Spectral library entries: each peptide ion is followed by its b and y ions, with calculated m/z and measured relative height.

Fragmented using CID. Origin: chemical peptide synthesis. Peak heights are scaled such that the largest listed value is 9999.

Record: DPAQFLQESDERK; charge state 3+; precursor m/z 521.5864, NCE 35
213.087   800 b2
284.124   1100 b3
303.214   300 y2
317.661   500 y5 2+
382.183   200 y6 2+
412.183   1100 b4
432.257   300 y3
446.212   600 y7 2+
502.754   1899 y8 2+
547.283   100 y4
559.251   500 b5
576.288   4399 y9 2+
634.315   400 y5
640.318   6401 y10 2+
672.335   400 b6
675.836   9999 y11 2+
724.362   300 y12 2+
763.358   300 y6
800.394   100 b7
929.436   100 b8

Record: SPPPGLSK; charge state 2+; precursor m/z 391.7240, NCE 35
185.092   2500 b2
282.145   300 b3
299.682   3701 y6 2+
348.208   1700 y7 2+
379.198   200 b4
501.303   800 y5
598.356   9999 y6

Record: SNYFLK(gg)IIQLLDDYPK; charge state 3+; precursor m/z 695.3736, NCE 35
202.082   600 b2
244.166   1300 y2
261.632   100 y4 2+
365.146   2099 b3
375.687   100 y6 2+
407.229   1700 y3
432.229   600 y7 2+
434.222   100 b6 2+
490.764   400 b7 2+
496.258   1200 y8 2+
512.214   1200 b4
522.256   1600 y4
547.306   900 b8 2+
552.800   2500 y9 2+
609.342   1500 y10 2+
611.335   1899 b9 2+
625.298   3000 b5
637.283   7900 y5
667.877   2700 b10 2+
724.419   3300 b11 2+
730.411   2900 y11 2+
750.367   9999 y6
781.932   500 b12 2+
863.451   6298 y7
867.436   2400 b6
920.978   2900 b14 2+
942.019   100 y14 2+
969.504   500 b15 2+
980.520   3601 b7
991.509   4899 y8
999.041   200 y15 2+
1093.604   1700 b8
1104.594   600 y9
1217.678   300 y10
1221.663   500 b9
1334.747   100 b10